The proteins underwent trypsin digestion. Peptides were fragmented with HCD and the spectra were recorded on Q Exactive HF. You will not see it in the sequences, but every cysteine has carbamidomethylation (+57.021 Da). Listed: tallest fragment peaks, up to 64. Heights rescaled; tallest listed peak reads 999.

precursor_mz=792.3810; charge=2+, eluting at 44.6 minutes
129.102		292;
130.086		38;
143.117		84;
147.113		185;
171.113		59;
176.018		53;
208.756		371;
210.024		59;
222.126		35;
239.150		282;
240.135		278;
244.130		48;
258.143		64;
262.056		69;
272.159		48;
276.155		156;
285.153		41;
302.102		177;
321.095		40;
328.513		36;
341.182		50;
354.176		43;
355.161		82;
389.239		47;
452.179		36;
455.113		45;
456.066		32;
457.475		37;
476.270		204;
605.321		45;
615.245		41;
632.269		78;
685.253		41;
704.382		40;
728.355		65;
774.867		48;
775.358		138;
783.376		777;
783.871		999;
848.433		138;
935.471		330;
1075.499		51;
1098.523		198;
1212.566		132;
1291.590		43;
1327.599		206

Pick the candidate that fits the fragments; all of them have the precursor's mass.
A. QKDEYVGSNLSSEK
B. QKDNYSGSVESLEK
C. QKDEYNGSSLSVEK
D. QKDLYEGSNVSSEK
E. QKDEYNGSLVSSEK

Candidate B, QKDNYSGSVESLEK. Matches among the b and y ions: 5 for A, 12 for B, 5 for C, 5 for D and 5 for E.

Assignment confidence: 99%
Fragment annotation:
129.102  y1-H2O
130.086  y1-NH3
147.113  y1
239.150  b2-H2O
240.135  b2-NH3
244.130  int. KD
258.143  y2-H2O
276.155  y2
354.176  b3-H2O
355.161  b3-NH3
389.239  y3
476.270  y4
605.321  y5
632.269  b5-NH3
704.382  y6
728.355  y13^2
783.376  prec-H2O^2
783.871  prec-NH3^2
848.433  y8
935.471  y9
1098.523  y10
1212.566  y11
1291.590  b12-NH3
1327.599  y12